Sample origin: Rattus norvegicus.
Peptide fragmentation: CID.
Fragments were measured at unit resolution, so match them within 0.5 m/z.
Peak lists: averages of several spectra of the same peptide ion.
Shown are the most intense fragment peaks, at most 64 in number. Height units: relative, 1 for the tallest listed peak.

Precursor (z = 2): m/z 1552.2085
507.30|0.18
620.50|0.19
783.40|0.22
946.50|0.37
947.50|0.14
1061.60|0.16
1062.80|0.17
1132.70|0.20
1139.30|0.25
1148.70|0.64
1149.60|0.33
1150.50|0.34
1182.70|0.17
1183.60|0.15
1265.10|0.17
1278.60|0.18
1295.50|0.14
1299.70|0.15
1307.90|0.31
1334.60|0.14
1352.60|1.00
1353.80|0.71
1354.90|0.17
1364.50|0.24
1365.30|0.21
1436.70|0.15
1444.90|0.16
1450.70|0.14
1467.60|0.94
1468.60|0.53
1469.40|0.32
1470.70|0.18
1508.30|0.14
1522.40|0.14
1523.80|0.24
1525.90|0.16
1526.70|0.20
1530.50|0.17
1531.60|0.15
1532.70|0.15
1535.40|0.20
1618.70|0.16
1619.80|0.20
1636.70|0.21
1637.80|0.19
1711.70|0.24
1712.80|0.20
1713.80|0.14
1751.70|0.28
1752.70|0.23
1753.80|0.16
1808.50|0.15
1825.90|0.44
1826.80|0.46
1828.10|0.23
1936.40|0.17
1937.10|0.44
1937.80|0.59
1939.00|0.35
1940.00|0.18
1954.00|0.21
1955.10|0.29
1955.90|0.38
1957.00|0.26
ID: DTC(cam)LSYSPLLQNMIDGFSDYYLSLC(cam)K, probability 99%
Formula: C137H207N31O45S3
Theoretical neutral mass: 3102.4024 Da
Share of listed intensity explained: 65%
Bond coverage: 16 of 25
Source protein: UDP-glucuronosyltransferase 2B17 (Ugt2b17, P08542)
Peak labels:
- y4, 507.30
- y5, 620.50
- y6, 783.40
- y7, 946.50
- y7 13C, 947.50
- y8, 1061.60
- b10-H2O, 1132.70
- y19++, 1139.30
- y9, 1148.70
- y9 13C, 1149.60
- b10, 1150.50
- y20++, 1182.70
- b11, 1278.60
- y10, 1295.50
- y22++, 1307.90
- y11-H2O, 1334.60
- y11, 1352.60
- a12 or y23++, 1364.50
- y12-NH3, 1450.70
- y12, 1467.60
- y12 13C, 1468.60
- b13, 1523.80
- b14-H2O, 1618.70
- b14-NH3, 1619.80
- b14, 1636.70
- b14 13C, 1637.80
- y14, 1711.70
- y14 13C, 1712.80
- b15, 1751.70
- b15 13C, 1752.70
- y15, 1825.90
- y15 13C, 1826.80
- b17-H2O, 1937.80
- b17-H2O 13C, 1939.00
- y16, 1954.00
- y16 13C, 1955.10